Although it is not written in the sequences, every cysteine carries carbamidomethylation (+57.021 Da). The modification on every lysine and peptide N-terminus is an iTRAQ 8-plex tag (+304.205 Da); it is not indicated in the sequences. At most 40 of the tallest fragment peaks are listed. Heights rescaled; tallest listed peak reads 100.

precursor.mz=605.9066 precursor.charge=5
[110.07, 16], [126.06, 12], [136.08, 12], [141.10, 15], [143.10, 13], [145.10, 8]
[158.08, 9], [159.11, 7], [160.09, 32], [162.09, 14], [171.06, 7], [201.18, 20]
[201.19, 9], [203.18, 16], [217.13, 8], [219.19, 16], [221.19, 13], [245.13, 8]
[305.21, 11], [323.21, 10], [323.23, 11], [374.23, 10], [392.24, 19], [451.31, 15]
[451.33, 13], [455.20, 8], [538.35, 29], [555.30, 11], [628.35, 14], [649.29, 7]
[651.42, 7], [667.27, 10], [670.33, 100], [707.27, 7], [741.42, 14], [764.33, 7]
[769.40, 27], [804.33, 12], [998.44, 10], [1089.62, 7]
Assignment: SYDVPPPPMEPDHPFYSNISK
P(correct): 90%
PTMs: only the fixed ones; Elemental formula: C125[13C]14H205N31[15N]2O40S; Calculated mass: 3024.5153 Da; Mass error: -6.2 ppm; Explained intensity: 47%; Backbone bonds with an ion: 6 of 20; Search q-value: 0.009; Protein's organism: Mus musculus; Order not fixed by the main ion series: P5-N18, S20-K21
Ions assigned: 110.07 imm(H); 136.08 imm(Y); 217.13 PF-CO internal; 245.13 PF internal; 305.21 tag ion; 374.23 y4-H2O++; 392.24 b1; 538.35 y2; 555.30 b2; 649.29 PPPPME internal; 651.42 y3; 667.27 PPMEPD internal; 670.33 b3; 707.27 PMEPDH internal; 769.40 b4

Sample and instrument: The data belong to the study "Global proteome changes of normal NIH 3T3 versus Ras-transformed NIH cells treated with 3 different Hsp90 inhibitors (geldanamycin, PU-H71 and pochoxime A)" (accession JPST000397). Organism of origin: Mus musculus. The sample: material: cultured fibroblast cells; time: 24 h treatment; medium: DMEM with 10% fetal bovine serum; mixed in run: normal NIH-3T3 and Ras-transformed NIH-3T3 cells treated with vehicle (DMSO), geldanamycin, PU-H71 or pochoxime A. The sample was digested using trypsin. Mass spectrometer: TripleTOF 5600.